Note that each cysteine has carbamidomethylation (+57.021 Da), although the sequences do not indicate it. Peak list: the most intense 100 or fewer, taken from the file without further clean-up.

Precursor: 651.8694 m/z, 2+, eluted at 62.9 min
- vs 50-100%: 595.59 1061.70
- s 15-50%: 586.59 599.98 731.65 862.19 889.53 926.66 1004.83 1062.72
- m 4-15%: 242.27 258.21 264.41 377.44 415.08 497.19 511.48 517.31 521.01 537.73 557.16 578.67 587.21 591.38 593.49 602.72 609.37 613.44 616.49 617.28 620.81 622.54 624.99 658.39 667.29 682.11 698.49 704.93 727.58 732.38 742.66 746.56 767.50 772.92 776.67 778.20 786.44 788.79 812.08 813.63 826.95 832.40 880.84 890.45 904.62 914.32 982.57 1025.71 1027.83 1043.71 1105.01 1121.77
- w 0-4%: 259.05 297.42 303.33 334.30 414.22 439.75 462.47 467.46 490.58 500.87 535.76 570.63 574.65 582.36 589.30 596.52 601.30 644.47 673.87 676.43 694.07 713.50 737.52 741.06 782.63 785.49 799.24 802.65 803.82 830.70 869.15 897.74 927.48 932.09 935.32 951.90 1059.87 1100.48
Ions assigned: 377.44 -> y3+, 490.58 -> y4+, 731.65 -> y7+, 889.53 -> y9+, 1004.83 -> y10+, 1061.70 -> y11+, 595.59 -> y12++, 242.27 -> b2+, 742.66 -> b8+, 813.63 -> b9+, 926.66 -> b10+, 1027.83 -> b11+, 1043.71 -> y11-H2O+, 586.59 -> y12-H2O++, 890.45 -> y9+ M+1, 927.48 -> b10+ M+1, 1062.72 -> y11+ M+1
What it could be:
1. LKGDGTVAAITEK - almost certain
PTMs: none
Calculated mass: 1301.7191 Da
Error: +4.0 ppm
Share of listed intensity explained: 43%
Protein's organism: Bos taurus
Order taken from the database: G5-T6, V7-A8, E12-K13

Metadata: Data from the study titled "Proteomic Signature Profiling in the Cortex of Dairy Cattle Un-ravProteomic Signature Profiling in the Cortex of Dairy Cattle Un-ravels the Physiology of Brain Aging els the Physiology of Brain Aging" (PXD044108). The sample comes from Bos taurus. Experimental condition: material: brain cortex; health: healthy; treatment: aged (16-24 years). Peptides were generated by digestion with trypsin. Instrument = LTQ Orbitrap; fragmentation = CID. Low-resolution MS/MS; allow 0.5 m/z on fragment masses.